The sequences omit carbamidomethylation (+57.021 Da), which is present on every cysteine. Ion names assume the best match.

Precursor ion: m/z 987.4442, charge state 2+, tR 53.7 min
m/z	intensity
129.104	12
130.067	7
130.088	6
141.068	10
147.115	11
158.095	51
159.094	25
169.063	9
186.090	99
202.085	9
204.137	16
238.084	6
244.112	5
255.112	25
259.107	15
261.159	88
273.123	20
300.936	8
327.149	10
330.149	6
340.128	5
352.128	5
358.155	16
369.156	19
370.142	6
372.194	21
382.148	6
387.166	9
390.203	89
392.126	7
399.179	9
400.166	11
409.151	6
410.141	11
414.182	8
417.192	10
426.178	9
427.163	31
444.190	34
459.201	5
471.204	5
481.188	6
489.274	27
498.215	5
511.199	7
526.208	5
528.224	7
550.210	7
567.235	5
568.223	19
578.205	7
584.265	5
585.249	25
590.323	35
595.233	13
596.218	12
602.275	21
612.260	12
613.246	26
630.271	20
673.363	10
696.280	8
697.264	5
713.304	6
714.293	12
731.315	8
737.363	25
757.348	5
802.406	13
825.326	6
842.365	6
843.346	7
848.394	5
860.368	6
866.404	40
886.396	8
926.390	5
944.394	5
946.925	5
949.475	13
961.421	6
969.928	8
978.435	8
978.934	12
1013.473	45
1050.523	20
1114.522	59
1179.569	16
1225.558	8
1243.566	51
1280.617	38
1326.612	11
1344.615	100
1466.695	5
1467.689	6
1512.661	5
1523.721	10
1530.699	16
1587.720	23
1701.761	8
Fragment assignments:
147.115  y1
204.137  y2
261.159  y3
390.203  y4
489.274  y5
590.323  y6
737.363  y7
866.404  y8
1013.473  y9
1114.522  y10
1243.566  y11
1344.615  y12
1530.699  y13
1587.720  y14
1701.761  y15
186.090  b2
273.123  b3
387.166  b4
444.190  b5
630.271  b6
731.315  b7
860.368  b8
961.421  b9
129.104  y1-H2O
130.088  y1-NH3
372.194  y4-H2O
673.363  y7-CH4SO
802.406  y8-CH4SO
848.394  y8-H2O
949.475  y9-CH4SO
1050.523  y10-CH4SO
1179.569  y11-CH4SO
1225.558  y11-H2O
1280.617  y12-CH4SO
1326.612  y12-H2O
1466.695  y13-CH4SO
1523.721  y14-CH4SO
886.396  y16-NH3++
169.063  b2-NH3
255.112  b3-H2O
369.156  b4-H2O
370.142  b4-NH3
426.178  b5-H2O
427.163  b5-NH3
612.260  b6-H2O
613.246  b6-NH3
713.304  b7-H2O
714.293  b7-NH3
944.394  b9-NH3
158.095  a2
602.275  a6
978.435  p-H2O++
978.934  p-NH3++
202.085  SN internal
244.112  GW internal
259.107  SNG internal
358.155  NGW internal
159.094  imm W
1467.689  y13-CH4SO 13C
Proposed peptide: NASNGWTETFEM[Oxidation]TVEGGK (very strong, 99%)
Calculated monoisotopic mass: 1972.8473 Da
Precursor error: +13.5 ppm
Cleavages seen: 16 of 17
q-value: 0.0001
Protein match: Extracellular electron transfer flavoprotein PplA (pplA, A0AAW9K6Z1)
Location: 198-215
Protein's organism: Carnobacterium maltaromaticum
Measured neutral mass: 1972.874 Da
Order taken from the database: N1-A2

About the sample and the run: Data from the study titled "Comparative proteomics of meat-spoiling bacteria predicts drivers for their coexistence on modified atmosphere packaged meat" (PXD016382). Digest: trypsin. Acquisition details: instrument Q Exactive HF-X, fragmentation HCD.